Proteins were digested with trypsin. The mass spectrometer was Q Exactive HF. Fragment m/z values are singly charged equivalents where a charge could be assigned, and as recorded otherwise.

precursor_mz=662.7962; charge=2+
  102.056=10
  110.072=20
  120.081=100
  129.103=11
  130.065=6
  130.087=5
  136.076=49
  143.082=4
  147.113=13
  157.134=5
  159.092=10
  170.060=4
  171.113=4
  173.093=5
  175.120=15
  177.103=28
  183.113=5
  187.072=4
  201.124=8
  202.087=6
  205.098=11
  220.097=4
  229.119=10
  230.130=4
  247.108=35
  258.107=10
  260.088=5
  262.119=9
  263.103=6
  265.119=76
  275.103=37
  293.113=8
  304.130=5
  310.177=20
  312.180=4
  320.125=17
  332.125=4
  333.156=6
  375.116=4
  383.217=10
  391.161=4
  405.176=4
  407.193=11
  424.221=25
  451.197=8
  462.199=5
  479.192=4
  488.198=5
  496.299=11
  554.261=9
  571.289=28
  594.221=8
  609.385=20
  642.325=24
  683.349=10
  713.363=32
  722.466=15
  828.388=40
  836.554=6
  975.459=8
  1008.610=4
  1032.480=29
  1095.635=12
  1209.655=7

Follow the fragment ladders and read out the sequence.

Precursor m/z 662.7962 at 2+ works out to 1323.578 Da neutral mass.

y series, C-terminal end first, starting from the mass of water plus a proton (19.018):
y1 147.113: +128.095 = K
y2 310.177: +163.064 = Y
y3 424.221: +114.044 = N
y4 571.289: +147.068 = F
y5 642.325: +71.036 = A
y6 713.363: +71.038 = A
y7 828.388: +115.025 = D
y8 975.459: +147.071 = F
y9 1032.480: +57.021 = G
Mass difference, last y ion to MH+: 292.11 = possibly E + Y

The steps fix {292.11}GFDAAFNYK, where a mass stands for residues that they leave open.

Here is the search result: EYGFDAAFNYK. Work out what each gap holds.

EY accounts for the 292.11 gap (calc. 292.106).
Whole peptide: calculated 1323.577 Da, measured 1323.578.

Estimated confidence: very strong
Peaks accounted for:
102.06: a1
120.08: immonium F
129.10: y1-H2O
130.09: y1-NH3
136.08: immonium Y
143.08: AA internal
147.11: y1
177.10: GF-CO internal
187.07: DA internal
205.10: GF internal
258.11: DAA internal
262.12: FN internal
263.10: FD internal
265.12: a2
275.10: b2-H2O
293.11: b2
310.18: y2
320.13: GFD internal
332.13: b3-H2O
333.16: AFN internal
391.16: GFDA internal
405.18: FDAA internal
407.19: y3-NH3
424.22: y3
479.19: b4-H2O
554.26: y4-NH3
571.29: y4
594.22: b5-H2O
642.33: y5
713.36: y6
828.39: y7
975.46: y8
1032.48: y9